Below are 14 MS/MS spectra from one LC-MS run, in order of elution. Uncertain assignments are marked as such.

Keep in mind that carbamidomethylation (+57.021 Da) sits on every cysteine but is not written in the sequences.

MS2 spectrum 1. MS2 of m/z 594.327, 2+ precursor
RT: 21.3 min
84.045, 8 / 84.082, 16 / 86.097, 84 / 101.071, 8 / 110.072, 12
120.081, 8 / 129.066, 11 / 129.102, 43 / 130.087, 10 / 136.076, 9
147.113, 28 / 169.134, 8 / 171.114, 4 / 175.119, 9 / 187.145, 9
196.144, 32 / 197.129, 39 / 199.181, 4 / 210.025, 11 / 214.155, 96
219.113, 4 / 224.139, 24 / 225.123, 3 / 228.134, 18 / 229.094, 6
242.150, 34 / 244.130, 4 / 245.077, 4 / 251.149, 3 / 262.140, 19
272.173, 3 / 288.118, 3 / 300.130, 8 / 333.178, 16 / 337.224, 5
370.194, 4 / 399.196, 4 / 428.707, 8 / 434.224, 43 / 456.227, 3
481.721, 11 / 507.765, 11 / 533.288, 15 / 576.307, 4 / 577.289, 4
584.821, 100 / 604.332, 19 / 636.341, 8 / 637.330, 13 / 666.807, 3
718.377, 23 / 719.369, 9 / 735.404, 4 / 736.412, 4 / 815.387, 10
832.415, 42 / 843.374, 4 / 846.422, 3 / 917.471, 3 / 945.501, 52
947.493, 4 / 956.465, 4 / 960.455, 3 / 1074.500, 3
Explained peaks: y1 at 147.11; y2 at 262.14; y3 at 333.18; y4 at 434.22; y5 at 533.29; y6 at 604.33; y7 at 718.38; y8 at 832.42; y9 at 945.50; b2 at 242.15; y1-H2O at 129.10; y1-NH3 at 130.09; y2-H2O at 244.13; y8-NH3 at 815.39; b2-H2O at 224.14; b2-NH3 at 225.12; b3-H2O at 337.22; b6-H2O at 636.34; b6-NH3 at 637.33; a1 at 101.07; a2 at 214.16; precursor-H2O 2+ at 584.82; int AV at 171.11; int IN at 228.13; int NN at 229.09; int TAD at 288.12; int NNA at 300.13; int NNAV at 399.20; Q-NH3 immonium at 84.05; K-NH3 immonium at 84.08; L/I immonium at 86.10
Assignment: QIINNAVTADK selected as M+1
Reliability: 99%

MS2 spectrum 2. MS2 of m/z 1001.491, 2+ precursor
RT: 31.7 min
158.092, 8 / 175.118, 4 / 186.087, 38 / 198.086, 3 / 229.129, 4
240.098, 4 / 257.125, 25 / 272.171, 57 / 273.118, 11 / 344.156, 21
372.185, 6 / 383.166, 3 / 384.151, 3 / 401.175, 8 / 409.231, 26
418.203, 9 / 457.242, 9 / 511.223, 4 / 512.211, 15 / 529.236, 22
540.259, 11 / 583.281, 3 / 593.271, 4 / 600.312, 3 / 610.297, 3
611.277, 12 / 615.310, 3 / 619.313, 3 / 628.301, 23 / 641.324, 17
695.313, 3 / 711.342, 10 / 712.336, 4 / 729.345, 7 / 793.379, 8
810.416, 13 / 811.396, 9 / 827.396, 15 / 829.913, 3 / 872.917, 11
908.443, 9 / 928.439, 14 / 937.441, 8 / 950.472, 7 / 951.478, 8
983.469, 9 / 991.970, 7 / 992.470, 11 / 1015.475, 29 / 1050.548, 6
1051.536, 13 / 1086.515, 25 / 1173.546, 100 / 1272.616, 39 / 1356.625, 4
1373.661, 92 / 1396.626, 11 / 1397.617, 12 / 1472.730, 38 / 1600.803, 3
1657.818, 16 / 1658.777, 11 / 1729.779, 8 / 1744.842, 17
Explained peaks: y1 at 175.12; y2 at 272.17; y3 at 409.23; y5 at 641.32; y6 at 827.40; y7 at 928.44; y8 at 1015.48; y9 at 1086.52; y10 at 1173.55; y11 at 1272.62; y12 at 1373.66; y13 at 1472.73; y14 at 1600.80; y15 at 1657.82; y16 at 1744.84; y16 2+ at 872.92; y17 2+ at 908.44; b2 at 186.09; b3 at 257.13; b4 at 344.16; b5 at 401.18; b6 at 529.24; b7 at 628.30; b8 at 729.35; b17 at 1729.78; y12-NH3 at 1356.63; b3-NH3 at 240.10; b5-H2O at 383.17; b5-NH3 at 384.15; b6-H2O at 511.22; b6-NH3 at 512.21; b7-H2O at 610.30; b7-NH3 at 611.28; b8-H2O at 711.34; b9-H2O at 810.42; b9-NH3 at 811.40; a2 at 158.09; a3 at 229.13; a7 at 600.31; precursor-H2O 2+ at 991.97; precursor-NH3 2+ at 992.47; int SGQ at 273.12; int SGQV at 372.19
Assignment: NAASGQVTVSASTWTMHPR selected as M+1
Reliability: 99%

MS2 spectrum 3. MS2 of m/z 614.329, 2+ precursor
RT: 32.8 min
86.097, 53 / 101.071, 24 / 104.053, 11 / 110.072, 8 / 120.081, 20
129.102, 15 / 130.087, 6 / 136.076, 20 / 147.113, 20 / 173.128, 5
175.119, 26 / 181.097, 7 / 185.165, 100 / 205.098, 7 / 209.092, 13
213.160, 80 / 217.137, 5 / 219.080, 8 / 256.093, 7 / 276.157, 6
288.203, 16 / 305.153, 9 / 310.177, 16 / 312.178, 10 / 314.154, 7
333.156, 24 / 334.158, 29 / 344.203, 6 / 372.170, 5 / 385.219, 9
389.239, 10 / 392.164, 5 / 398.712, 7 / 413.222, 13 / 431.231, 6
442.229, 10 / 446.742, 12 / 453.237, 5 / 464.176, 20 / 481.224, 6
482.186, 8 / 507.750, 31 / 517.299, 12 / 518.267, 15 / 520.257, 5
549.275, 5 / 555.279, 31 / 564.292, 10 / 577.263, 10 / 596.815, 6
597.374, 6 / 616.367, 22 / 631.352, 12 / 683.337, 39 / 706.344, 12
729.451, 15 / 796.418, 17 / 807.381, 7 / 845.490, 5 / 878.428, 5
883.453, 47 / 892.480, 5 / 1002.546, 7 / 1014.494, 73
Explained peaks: y1 at 175.12; y2 at 312.18; y4 at 555.28; y5 at 683.34; y6 at 796.42; y6 2+ at 398.71; y7 at 883.45; y7 2+ at 442.23; y8 at 1014.49; y8 2+ at 507.75; y9 2+ at 564.29; b2 at 213.16; b3 at 344.20; b4 at 431.23; b4-H2O at 413.22; a2 at 185.17; int MS at 219.08; L/I immonium at 86.10; Q immonium at 101.07; M immonium at 104.05; H immonium at 110.07
Assignment: VIMSIQGWHR selected as M+1
Reliability: 99%

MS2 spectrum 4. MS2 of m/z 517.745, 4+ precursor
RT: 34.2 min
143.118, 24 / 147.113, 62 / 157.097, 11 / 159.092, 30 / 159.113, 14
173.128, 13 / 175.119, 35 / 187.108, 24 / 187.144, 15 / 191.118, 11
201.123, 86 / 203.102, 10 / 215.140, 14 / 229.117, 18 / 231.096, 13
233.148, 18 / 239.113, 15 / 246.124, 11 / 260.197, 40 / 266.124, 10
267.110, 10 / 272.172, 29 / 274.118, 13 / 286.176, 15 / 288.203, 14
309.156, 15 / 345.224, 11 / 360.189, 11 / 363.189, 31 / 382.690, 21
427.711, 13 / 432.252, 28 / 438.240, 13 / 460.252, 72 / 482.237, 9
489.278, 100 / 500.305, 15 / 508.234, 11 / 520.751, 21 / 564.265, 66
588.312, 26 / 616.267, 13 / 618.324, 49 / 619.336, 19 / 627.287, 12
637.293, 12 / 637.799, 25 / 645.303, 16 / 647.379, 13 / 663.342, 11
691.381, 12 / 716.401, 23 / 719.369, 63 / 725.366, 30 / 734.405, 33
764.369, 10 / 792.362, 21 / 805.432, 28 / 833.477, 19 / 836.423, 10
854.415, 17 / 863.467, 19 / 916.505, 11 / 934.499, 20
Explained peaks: y1 at 175.12; y4 at 460.25; y5 at 588.31; y6 at 725.37; y6 2+ at 363.19; y7 at 854.42; y7 2+ at 427.71; y8 2+ at 520.75; y9 2+ at 564.27; y10 2+ at 637.80; y15 3+ at 637.29; b2 at 157.10; b5 at 482.24; b6 at 645.30; b7 at 792.36; b6-H2O at 627.29; a7 at 764.37; W immonium at 159.09
Assignment: GVTHSYFFSWEHQPTSR selected as M+2
Reliability: 99%

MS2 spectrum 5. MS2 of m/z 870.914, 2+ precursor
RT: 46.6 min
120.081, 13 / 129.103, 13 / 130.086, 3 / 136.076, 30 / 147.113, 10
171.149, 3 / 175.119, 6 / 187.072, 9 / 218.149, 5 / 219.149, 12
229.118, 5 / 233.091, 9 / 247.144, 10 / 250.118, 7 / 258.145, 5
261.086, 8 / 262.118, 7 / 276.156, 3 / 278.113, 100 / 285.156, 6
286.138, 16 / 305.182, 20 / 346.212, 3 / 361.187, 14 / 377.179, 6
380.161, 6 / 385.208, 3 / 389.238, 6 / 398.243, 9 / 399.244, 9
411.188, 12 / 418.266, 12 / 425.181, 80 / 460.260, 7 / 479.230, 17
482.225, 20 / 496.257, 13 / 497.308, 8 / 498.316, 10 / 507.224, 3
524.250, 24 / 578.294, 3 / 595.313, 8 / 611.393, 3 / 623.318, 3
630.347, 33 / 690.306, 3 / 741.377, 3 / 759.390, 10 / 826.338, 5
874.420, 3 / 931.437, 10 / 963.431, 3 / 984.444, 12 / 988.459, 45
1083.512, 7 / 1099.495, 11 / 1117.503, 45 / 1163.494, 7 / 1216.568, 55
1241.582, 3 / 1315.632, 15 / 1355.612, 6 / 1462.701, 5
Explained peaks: y1 at 147.11; y2 at 218.15; y3 at 305.18; y4 at 418.27; y6 at 630.35; y7 at 759.39; y8 at 874.42; y9 at 931.44; y10 at 988.46; y11 at 1117.50; y12 at 1216.57; y13 at 1315.63; y14 at 1462.70; b2 at 278.11; b3 at 425.18; b4 at 524.25; b5 at 623.32; y1-H2O at 129.10; y1-NH3 at 130.09; y7-H2O at 741.38; y11-H2O at 1099.50; b2-NH3 at 261.09; b4-NH3 at 507.22; a2 at 250.12; a4 at 496.26; int EG at 187.07; int FV-CO at 219.15; int VE at 229.12; int FV at 247.14; int NF at 262.12; int VEG at 286.14; int FVV at 346.21; int NFV at 361.19; int VVEG at 385.21; F immonium at 120.08; Y immonium at 136.08
Assignment: YNFVVEGGDEPDISAK selected as M+1
Reliability: 99%

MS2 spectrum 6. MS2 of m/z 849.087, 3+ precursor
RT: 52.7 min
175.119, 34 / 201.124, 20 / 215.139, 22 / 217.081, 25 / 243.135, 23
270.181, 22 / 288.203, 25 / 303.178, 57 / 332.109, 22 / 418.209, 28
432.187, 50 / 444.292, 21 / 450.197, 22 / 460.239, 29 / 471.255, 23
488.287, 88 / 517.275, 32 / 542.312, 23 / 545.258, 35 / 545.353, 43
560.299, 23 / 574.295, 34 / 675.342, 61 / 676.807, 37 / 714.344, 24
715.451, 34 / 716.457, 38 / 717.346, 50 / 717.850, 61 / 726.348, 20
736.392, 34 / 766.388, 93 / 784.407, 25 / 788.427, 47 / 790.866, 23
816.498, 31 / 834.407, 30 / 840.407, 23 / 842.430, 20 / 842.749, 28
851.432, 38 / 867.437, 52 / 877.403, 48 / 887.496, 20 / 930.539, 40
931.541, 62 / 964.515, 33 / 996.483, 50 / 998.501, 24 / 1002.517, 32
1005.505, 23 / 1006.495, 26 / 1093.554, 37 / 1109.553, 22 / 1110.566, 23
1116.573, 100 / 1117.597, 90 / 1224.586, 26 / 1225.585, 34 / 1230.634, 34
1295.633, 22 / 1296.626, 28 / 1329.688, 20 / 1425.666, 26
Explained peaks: y4 at 488.29; y6 at 736.39; y7 at 851.43; y8 at 964.52; y9 at 1093.55; b4 at 542.31; b12 2+ at 676.81; b13 2+ at 726.35; b14 2+ at 790.87; y4-NH3 at 471.26; y7-NH3 at 834.41; b13-H2O 2+ at 717.35; precursor-H2O 3+ at 842.75; b13-H2O 2+ 13C at 717.85
Assignment: IKYHPDGPEGEEVEIDFTPPFK selected as M+1
Reliability: 90%

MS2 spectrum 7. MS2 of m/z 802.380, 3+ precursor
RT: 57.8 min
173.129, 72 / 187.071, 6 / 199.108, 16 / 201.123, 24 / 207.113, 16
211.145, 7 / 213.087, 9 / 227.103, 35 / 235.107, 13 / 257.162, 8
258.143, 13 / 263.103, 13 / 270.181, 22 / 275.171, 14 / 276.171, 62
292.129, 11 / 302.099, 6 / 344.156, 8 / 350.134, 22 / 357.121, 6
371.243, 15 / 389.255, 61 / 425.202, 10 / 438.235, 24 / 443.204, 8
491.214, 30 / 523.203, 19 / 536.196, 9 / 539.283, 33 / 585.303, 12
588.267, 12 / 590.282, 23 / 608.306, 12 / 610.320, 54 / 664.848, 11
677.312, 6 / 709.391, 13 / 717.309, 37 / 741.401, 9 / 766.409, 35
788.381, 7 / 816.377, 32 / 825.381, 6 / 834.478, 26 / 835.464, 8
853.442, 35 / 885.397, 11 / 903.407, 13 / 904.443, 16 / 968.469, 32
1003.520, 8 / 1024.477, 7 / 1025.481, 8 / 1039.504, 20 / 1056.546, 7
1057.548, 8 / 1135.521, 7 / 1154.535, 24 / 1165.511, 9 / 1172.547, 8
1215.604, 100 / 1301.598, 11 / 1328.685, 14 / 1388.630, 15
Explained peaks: y2 at 275.17; y3 at 438.24; y4 at 539.28; y5 at 610.32; y6 at 709.39; y7 at 766.41; y8 at 853.44; y9 at 968.47; y10 at 1039.50; y11 at 1154.54; y12 at 1301.60; y13 at 1388.63; b2 at 201.12; b7 at 788.38; y2-H2O at 257.16; y2-NH3 at 258.14; a2 at 173.13; a3 at 270.18; int DAD at 302.10; int SFD at 350.13; int PEPT at 425.20; int EPTY at 491.21; int PEPTY at 588.27; int PTYEV at 590.28; int PTYEVS at 677.31; int PEPTYE at 717.31
Assignment: SIPEPTYEVSFDADSGVATYQK selected as M+1
Reliability: 99%

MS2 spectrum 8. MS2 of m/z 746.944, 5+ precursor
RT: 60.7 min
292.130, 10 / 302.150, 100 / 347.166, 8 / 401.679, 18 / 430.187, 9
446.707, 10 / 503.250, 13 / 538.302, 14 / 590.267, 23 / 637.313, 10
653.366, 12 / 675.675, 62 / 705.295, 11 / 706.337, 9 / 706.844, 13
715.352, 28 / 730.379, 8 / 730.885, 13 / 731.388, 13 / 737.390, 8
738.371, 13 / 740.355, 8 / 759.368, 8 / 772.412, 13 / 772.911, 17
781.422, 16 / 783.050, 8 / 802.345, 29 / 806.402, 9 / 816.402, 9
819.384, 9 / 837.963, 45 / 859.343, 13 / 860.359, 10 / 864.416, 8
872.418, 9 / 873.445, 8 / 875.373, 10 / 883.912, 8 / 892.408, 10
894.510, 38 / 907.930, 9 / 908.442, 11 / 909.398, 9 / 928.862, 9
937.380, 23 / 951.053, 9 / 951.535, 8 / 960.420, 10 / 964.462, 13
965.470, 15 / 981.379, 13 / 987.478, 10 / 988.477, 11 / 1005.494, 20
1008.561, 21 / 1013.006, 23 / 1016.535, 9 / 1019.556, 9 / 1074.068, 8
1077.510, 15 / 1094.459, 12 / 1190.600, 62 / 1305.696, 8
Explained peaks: y3 at 347.17; y5 at 590.27; y6 at 705.30; y7 at 802.35; y7 2+ at 401.68; y8 2+ at 430.19; y9 at 960.42; y16 2+ at 937.38; y19 2+ at 1094.46; b7 at 892.41; b7 2+ at 446.71; b8 at 1005.49; b8 2+ at 503.25; b12 2+ at 637.31; b14 2+ at 715.35; y16-NH3 2+ at 928.86; b7-NH3 at 875.37; b8-H2O at 987.48; b8-NH3 at 988.48; b14-NH3 2+ at 706.84; b16-H2O 2+ at 806.40; a7 at 864.42
Assignment: QNHFDLHIPGGGVGLSNLGCMHQWNTGPDGWGDR selected as M+1
Reliability: 90%

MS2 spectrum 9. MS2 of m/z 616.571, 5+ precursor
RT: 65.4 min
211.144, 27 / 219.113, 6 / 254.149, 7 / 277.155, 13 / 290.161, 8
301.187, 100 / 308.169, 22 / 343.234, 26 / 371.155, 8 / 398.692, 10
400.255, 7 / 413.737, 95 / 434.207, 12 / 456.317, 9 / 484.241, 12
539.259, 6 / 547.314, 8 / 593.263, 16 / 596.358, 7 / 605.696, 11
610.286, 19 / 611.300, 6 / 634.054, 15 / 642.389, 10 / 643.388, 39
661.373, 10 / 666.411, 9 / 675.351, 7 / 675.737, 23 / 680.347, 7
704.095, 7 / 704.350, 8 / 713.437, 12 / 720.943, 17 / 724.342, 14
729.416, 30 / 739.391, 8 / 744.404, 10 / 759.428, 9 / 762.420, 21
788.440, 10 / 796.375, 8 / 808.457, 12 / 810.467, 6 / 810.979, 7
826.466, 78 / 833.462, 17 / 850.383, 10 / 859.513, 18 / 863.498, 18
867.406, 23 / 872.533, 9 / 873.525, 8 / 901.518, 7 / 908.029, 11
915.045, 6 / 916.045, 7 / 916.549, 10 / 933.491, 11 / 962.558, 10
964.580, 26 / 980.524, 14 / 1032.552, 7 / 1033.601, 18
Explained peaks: y3 at 343.23; y4 at 456.32; y6 at 642.39; y7 at 729.42; y8 at 826.47; y8 2+ at 413.74; b3 at 308.17; b7 at 675.35; b8 at 788.44; b9 at 901.52; b16 2+ at 859.51; b17 2+ at 908.03; b17 3+ at 605.70; b18 2+ at 964.58; b18 3+ at 643.39; b19 3+ at 675.74; b20 3+ at 713.44; y8-H2O at 808.46; y14-H2O 2+ at 720.94; b3-H2O at 290.16; a9 at 873.53; int PL at 211.14; int PSGE at 371.16; int PSGEL at 484.24
Assignment: GIHPNGVLIIEHKPLVPLPLIPSGELPVK selected as M+2
Reliability: 99%

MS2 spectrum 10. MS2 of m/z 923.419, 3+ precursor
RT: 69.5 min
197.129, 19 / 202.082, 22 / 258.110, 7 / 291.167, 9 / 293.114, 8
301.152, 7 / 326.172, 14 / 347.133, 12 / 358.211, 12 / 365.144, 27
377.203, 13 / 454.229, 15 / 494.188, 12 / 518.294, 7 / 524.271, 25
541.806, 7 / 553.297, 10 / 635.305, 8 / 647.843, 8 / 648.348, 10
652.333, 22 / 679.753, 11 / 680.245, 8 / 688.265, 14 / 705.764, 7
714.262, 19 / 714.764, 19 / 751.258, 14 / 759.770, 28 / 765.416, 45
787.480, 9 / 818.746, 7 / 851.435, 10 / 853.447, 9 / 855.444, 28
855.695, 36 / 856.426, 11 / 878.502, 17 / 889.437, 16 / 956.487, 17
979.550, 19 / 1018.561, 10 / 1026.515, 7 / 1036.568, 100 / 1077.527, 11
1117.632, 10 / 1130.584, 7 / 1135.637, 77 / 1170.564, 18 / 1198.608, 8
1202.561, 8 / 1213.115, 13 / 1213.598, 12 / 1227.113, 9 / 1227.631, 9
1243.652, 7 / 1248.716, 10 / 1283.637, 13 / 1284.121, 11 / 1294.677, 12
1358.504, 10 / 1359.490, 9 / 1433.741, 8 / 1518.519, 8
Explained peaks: y3 at 377.20; y4 at 524.27; y5 at 652.33; y6 at 765.42; y7 at 878.50; y8 at 979.55; y9 at 1036.57; y10 at 1135.64; y11 at 1248.72; b2 at 202.08; b3 at 365.14; b4 at 494.19; b11 at 1358.50; b11 2+ at 679.75; b12 at 1518.52; b12 2+ at 759.77; y5-NH3 at 635.31; y9-H2O at 1018.56; y10-H2O at 1117.63; b3-H2O at 347.13; b12-NH3 2+ at 751.26; int YE at 293.11
Assignment: NSYESCMKDENCIVGTIIQFTEK selected as M+2
Reliability: 99%

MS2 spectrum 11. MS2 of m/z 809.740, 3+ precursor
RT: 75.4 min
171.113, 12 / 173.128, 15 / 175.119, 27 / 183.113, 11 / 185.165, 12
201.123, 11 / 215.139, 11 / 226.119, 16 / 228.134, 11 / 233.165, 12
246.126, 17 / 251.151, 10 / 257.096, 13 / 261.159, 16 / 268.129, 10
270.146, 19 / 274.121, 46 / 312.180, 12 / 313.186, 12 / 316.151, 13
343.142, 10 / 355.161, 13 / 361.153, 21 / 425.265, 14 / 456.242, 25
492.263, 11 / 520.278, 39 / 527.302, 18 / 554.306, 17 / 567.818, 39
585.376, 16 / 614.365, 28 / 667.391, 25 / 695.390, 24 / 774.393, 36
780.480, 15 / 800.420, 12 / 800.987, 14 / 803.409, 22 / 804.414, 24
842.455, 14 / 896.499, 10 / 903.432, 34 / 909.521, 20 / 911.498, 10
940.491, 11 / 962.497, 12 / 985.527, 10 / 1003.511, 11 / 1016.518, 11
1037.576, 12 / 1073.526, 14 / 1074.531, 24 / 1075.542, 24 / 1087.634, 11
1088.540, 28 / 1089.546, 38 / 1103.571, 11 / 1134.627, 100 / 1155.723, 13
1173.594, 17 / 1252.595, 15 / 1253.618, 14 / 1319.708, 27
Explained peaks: y1 at 175.12; y2 at 312.18; y3 at 425.27; y4 at 554.31; y5 at 667.39; y6 at 780.48; y7 at 909.52; y8 at 1037.58; y9 at 1134.63; y9 2+ at 567.82; y11 at 1319.71; b2 at 274.12; b3 at 361.15; b3-H2O at 343.14; a2 at 246.13; int SLD at 316.15; int PQE at 355.16
Assignment: LCSWSLDMLGQPQEILELHR selected as M+2
Reliability: 99%

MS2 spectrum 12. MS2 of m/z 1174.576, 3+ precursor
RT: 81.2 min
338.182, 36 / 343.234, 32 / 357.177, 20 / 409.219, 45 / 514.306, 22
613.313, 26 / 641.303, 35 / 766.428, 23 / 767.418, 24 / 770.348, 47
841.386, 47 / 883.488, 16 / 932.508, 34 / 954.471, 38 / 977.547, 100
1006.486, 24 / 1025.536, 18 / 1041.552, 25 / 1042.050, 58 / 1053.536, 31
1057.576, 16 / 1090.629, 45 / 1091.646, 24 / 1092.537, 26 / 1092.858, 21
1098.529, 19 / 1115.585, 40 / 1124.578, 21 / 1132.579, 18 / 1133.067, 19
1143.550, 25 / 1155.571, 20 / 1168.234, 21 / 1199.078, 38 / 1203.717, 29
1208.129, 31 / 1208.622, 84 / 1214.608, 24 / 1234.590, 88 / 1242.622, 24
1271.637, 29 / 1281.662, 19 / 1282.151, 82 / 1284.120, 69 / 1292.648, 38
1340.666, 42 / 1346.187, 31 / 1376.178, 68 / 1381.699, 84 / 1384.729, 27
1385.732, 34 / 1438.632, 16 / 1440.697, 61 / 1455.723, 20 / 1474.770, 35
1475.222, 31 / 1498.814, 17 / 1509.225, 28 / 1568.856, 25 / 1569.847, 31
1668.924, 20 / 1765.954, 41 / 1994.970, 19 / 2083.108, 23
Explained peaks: y3 at 343.23; y12 at 1385.73; y13 at 1498.81; y14 at 1569.85; y15 at 1668.92; y18 at 2083.11; y18 2+ at 1042.05; y19 2+ at 1115.59; y21 2+ at 1208.62; y22 2+ at 1282.15; y23 2+ at 1346.19; y24 2+ at 1381.70; precursor-NH3 3+ at 1168.23
Assignment: ITGANDGEAQFGEFPWMVAILKEEEIEGN(+0.98)PVK selected as M+2
Reliability: 65%
Alternatives: ITGANDGEAQ(+0.98)FGEFPWMVAILKEEEIEGNPVK selected as M+2, probability 25%
Probably mixed in: IDQFHEALVASGAVMEEALGWERPAYFVNDR, 3+, precursor 1174.24. Ions: b3 at 357.18; b6 at 770.35; b7 at 841.39; b8 at 954.47; b10 at 1124.58

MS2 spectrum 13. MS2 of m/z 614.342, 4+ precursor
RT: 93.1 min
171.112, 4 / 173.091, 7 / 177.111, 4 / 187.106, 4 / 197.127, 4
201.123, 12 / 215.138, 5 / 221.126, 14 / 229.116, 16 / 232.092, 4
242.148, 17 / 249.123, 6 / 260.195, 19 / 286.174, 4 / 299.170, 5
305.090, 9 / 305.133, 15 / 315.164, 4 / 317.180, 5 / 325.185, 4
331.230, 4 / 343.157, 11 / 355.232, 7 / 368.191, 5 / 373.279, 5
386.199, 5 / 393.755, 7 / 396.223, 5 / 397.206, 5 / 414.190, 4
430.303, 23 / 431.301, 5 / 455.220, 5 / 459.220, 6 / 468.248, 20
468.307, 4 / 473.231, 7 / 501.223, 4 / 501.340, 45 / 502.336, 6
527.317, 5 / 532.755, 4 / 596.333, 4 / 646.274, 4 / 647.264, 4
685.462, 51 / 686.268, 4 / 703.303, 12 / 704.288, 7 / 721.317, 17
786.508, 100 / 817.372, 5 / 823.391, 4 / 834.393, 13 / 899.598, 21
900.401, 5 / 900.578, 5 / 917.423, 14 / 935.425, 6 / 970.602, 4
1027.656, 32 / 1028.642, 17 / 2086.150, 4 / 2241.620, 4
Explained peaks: y2 at 260.20; y3 at 373.28; y4 at 430.30; y5 at 501.34; y7 at 685.46; y8 at 786.51; y8 2+ at 393.76; y9 at 899.60; y11 at 1027.66; b2 at 229.12; b3 at 343.16; b5 at 501.22; b7 at 721.32; b8 at 834.39; b6-H2O at 646.27; b6-NH3 at 647.26; b7-H2O at 703.30; b7-NH3 at 704.29; b8-NH3 at 817.37; b9-H2O at 917.42; a2 at 201.12; a3 at 315.16; a5 at 473.23; int GL at 171.11; int TA at 173.09; int LT-H2O at 197.13; int LT at 215.14; int TF-CO at 221.13; int SSG at 232.09; int LGA at 242.15; int TF at 249.12; int AIT at 286.17; int GLGA at 299.17; int LGAI at 355.23
Assignment: LDNASYGLTFSSGLGAITAIAGLLK selected as M+1
Reliability: 99%

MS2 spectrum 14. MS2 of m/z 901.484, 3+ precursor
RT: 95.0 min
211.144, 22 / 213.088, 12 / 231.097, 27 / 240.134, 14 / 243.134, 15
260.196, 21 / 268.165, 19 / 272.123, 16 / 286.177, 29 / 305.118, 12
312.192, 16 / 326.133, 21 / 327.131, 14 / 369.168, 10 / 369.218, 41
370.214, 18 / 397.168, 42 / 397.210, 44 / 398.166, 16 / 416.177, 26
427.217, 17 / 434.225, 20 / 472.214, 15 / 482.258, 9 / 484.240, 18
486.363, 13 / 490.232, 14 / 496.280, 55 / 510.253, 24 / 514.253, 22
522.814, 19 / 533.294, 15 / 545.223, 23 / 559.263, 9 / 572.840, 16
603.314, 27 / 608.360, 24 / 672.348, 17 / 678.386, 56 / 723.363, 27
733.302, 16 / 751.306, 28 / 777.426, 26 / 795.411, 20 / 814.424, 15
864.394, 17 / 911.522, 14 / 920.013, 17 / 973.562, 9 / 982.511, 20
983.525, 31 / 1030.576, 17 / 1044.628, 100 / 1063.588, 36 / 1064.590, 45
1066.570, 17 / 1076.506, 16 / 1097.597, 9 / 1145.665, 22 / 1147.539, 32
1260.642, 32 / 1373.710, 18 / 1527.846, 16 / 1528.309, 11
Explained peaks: y2 at 260.20; y4 at 486.36; y8 at 1044.63; y8 2+ at 522.81; y9 at 1145.67; y13 at 1527.85; y16 2+ at 920.01; b2 at 231.10; b6 at 751.31; b7 at 864.39; b2-H2O at 213.09; b6-H2O at 733.30; int GPL at 268.17; int IPT at 312.19; int PTLN(+0.98) at 427.22; int PTLN(+0.98)G at 484.24; int PWFQ at 559.26; int PWFQL at 672.35
Assignment: TELDEYIPTLN(+0.98)GPLTPWFQLILK
Reliability: 90%

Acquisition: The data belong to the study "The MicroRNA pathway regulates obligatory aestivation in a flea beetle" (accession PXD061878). Sample: Psylliodes chrysocephalus. The sample: material: whole body, adult females (pool of 4). The proteins were cleaved with trypsin. Spectra were acquired by HCD fragmentation; the instrument was Q Exactive.